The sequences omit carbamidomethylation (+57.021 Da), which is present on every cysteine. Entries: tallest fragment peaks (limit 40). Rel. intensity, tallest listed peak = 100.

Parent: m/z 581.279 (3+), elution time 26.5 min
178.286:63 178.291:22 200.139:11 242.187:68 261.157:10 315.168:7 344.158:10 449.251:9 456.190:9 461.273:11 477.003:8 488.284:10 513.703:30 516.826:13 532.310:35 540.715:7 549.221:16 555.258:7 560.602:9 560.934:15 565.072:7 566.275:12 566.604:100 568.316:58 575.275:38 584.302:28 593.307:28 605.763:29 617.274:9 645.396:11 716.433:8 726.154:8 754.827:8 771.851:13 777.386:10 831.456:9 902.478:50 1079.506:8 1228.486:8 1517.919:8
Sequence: AKDEADEKDAIATVNK with an aluminium ion in place of three protons (+23.958 Da) (unlocalised) (confidence 90%)
Protein: Small ribosomal subunit protein bS1 (rpsA, P0AG69)
Matched peaks:
b2	200.139
y2	261.157
b3	315.168
b8(2+)	456.190
y4	461.273
b9(2+)	513.703
y5	532.310
b10(2+)	549.221
parent-H2O(3+)	575.275
y11-H2O(2+)	593.307
b11(2+)	605.763
y6	645.396
y7	716.433
y14(2+)	771.851
y8	831.456

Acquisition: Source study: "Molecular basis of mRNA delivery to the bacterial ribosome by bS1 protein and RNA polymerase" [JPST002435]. The specimen is from Escherichia coli. Cleavage enzyme: trypsin. Instrument: Orbitrap Fusion Lumos; fragmentation: HCD.